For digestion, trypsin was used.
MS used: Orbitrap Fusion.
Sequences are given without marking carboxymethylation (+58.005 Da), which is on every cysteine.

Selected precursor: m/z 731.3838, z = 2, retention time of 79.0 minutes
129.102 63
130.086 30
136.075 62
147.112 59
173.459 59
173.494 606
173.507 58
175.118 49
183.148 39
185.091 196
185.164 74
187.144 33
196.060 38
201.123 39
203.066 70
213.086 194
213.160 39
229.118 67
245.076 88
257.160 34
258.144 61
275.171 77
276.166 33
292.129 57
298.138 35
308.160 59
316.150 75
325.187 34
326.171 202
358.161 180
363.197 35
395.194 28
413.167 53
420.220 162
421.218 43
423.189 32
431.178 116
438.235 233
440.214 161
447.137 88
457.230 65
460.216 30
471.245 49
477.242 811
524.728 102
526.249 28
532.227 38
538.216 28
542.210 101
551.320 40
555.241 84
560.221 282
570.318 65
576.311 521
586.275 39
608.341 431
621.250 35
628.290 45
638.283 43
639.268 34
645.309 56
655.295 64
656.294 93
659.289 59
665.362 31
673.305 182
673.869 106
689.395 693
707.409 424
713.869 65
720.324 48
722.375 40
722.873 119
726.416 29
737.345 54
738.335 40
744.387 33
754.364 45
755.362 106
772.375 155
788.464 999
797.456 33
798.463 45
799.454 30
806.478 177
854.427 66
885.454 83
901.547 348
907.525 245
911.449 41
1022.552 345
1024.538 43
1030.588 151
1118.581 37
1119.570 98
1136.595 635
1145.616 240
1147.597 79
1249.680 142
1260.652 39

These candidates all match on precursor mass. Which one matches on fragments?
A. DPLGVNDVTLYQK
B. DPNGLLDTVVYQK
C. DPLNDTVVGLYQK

The peptide is DPLNDTVVGLYQK (C). For the b and y ions, the match counts are 11 for A, 7 for B and 21 for C.

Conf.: 99%
Peaks accounted for:
129.102  y1-H2O
130.086  y1-NH3
136.075  immonium Y
147.112  y1
185.091  a2
213.086  b2
257.160  y2-H2O
258.144  y2-NH3
275.171  y2
298.138  int DTV-H2O
308.160  b3-H2O
316.150  int DTV
325.187  int PLN
326.171  b3
423.189  b4-NH3
438.235  y3
440.214  b4
538.216  b5-NH3
551.320  y4
555.241  b5
608.341  y5
628.290  a6
638.283  b6-H2O
639.268  b6-NH3
656.294  b6
665.362  y12-NH3 2+
673.869  y12 2+
707.409  y6
722.375  precursor-H2O 2+
722.873  precursor-NH3 2+
737.345  b7-H2O
738.335  b7-NH3
755.362  b7
806.478  y7
854.427  b8
907.525  y8
911.449  b9
1022.552  y9
1024.538  b10
1118.581  y10-H2O
1119.570  y10-NH3
1136.595  y10
1249.680  y11